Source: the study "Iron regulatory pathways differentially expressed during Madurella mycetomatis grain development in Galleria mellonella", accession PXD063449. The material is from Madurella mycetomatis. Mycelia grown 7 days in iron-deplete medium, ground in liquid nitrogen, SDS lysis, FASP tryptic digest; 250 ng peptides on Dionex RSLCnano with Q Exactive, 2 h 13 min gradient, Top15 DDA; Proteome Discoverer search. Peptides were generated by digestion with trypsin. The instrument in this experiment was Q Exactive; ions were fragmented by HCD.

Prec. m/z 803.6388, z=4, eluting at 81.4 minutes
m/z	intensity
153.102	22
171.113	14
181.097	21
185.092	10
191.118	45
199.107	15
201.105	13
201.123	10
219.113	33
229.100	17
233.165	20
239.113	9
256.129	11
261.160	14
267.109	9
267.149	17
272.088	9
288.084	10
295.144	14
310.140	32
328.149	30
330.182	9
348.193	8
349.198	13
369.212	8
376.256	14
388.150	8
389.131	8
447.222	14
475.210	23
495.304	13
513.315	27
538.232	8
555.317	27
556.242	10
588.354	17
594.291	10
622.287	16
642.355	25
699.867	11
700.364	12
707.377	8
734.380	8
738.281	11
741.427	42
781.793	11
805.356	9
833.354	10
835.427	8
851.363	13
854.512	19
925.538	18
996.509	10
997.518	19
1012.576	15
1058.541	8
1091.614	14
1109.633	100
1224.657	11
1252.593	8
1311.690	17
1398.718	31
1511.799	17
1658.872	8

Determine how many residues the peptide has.
29 amino acid residues.

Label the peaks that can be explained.
171.113: int(GL) | 181.097: int(PT-H2O) | 185.092: int(PS) | 191.118: a2 | 199.107: int(PT) | 201.105: b2-H2O | 201.123: int(LS) | 219.113: b2 | 229.100: int(PM) | 233.165: int(FL-CO) | 239.113: int(HT) | 256.129: int(PSA) | 261.160: int(FL) | 267.109: int(EH) | 267.149: int(FF-CO) | 288.084: int(DDG) | 295.144: int(FF) | 310.140: int(PTE-H2O) | 328.149: int(PTE) | 330.182: int(FLS-H2O) | 348.193: int(FLS) | 369.212: int(PSAI) | 376.256: y3 | 389.131: int(TDDG) | 495.304: y4-H2O | 513.315: y4 | 555.317: y10(2+) | 556.242: int(PMPTE) | 622.287: int(PTEFF) | 642.355: y5 | 699.867: y13(2+) | 700.364: y13(2+) M+1 | 738.281: b7 | 741.427: y6 | 833.354: b8-H2O | 851.363: b8 | 854.512: y7 | 925.538: y8 | 1012.576: y9 | 1058.541: y19-NH3(2+) | 1091.614: y10-H2O | 1109.633: y10 | 1224.657: y11 | 1311.690: y12 | 1398.718: y13 | 1511.799: y14 | 1658.872: y15

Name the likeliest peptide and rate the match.
AFMTDDGLPMPTEFFLSSDPSAIVEHTKK - 99%

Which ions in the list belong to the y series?
y3, y4, y5, y6, y7, y8, y9, y10, y11, y12, y13, y14 and y15.

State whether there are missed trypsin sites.
Missed cleavages: 1; C-terminal to K28.